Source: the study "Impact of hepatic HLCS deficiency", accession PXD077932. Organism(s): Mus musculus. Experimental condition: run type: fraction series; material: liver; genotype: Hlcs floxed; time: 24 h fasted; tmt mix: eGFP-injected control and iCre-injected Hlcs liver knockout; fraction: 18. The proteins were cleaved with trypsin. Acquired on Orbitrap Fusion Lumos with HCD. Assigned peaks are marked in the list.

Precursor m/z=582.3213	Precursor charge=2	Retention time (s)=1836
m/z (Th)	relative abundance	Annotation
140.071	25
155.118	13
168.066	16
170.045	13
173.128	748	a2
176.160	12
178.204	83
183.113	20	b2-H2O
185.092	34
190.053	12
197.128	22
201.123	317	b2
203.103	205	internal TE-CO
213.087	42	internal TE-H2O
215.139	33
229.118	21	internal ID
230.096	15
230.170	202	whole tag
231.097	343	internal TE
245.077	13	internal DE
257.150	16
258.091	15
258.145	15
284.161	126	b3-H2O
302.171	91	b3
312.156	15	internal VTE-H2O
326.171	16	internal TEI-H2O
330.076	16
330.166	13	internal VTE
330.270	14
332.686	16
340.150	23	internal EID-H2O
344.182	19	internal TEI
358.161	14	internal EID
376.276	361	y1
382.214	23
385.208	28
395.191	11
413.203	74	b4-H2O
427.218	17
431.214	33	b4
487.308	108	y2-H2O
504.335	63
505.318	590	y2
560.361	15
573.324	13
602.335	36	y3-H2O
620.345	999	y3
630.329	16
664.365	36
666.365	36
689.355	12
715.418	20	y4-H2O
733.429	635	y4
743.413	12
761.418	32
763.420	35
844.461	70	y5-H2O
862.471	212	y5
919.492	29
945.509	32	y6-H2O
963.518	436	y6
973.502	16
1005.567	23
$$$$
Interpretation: TVTEIDEK[+229.1629] (99%)
PTMs: a TMT 6/10/11-plex tag on K8 | Monoisotopic mass: 1162.6284 Da | Mass error: -0.3 ppm | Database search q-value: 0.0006 | Neutral mass: 1162.628 Da